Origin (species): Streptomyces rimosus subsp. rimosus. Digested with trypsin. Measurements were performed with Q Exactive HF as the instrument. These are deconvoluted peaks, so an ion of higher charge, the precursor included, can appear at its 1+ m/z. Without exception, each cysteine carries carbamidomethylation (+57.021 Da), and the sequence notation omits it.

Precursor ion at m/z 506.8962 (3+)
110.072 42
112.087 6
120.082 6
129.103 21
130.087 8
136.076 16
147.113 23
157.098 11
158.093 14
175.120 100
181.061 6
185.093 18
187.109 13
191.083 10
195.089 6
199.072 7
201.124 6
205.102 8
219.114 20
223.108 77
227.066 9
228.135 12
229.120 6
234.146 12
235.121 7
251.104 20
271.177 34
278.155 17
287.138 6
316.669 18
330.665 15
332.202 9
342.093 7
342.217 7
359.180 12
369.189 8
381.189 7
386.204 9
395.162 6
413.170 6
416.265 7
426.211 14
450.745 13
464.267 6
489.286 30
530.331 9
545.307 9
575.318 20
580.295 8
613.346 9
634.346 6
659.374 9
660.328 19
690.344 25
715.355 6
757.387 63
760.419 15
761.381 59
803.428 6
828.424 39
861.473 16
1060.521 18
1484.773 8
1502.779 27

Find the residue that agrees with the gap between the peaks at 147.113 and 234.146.
The step is 87.033; serine (S) has residue mass 87.032 and matches it.

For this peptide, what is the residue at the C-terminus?
Lysine [K].

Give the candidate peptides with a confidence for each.
* EDDVTMGHEATVSK | 0.99

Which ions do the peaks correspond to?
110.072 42 Imm-H
112.087 6 unknown
120.082 6 unknown
129.103 21 y1-H2O
130.087 8 y1-NH3
136.076 16 unknown
147.113 23 y1
157.098 11 unknown
158.093 14 unknown
175.120 100 unknown
181.061 6 unknown
185.093 18 unknown
187.109 13 unknown
191.083 10 unknown
195.089 6 unknown
199.072 7 unknown
201.124 6 unknown
205.102 8 unknown
219.114 20 unknown
223.108 77 unknown
227.066 9 b2-H2O
228.135 12 unknown
229.120 6 unknown
234.146 12 y2
235.121 7 unknown
251.104 20 unknown
271.177 34 unknown
278.155 17 unknown
287.138 6 unknown
316.669 18 unknown
330.665 15 unknown
332.202 9 unknown
342.093 7 b3-H2O
342.217 7 unknown
359.180 12 unknown
369.189 8 unknown
381.189 7 unknown
386.204 9 y7^2+
395.162 6 unknown
413.170 6 unknown
416.265 7 unknown
426.211 14 unknown
450.745 13 unknown
464.267 6 unknown
489.286 30 unknown
530.331 9 unknown
545.307 9 unknown
575.318 20 unknown
580.295 8 y11^2+
613.346 9 unknown
634.346 6 y6
659.374 9 unknown
660.328 19 unknown
690.344 25 unknown
715.355 6 unknown
757.387 63 unknown
760.419 15 unknown
761.381 59 unknown
803.428 6 unknown
828.424 39 y8
861.473 16 unknown
1060.521 18 y10
1484.773 8 unknown
1502.779 27 unknown

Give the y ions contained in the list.
y1, y2, y6, y7, y8, y10 and y11.

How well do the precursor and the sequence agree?
m/z calculated: 506.8962. Resulting error: 0.0 ppm.

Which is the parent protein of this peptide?
FeS cluster assembly protein SufB (sufB, A0ABY3Z8R3), residues 404 to 417.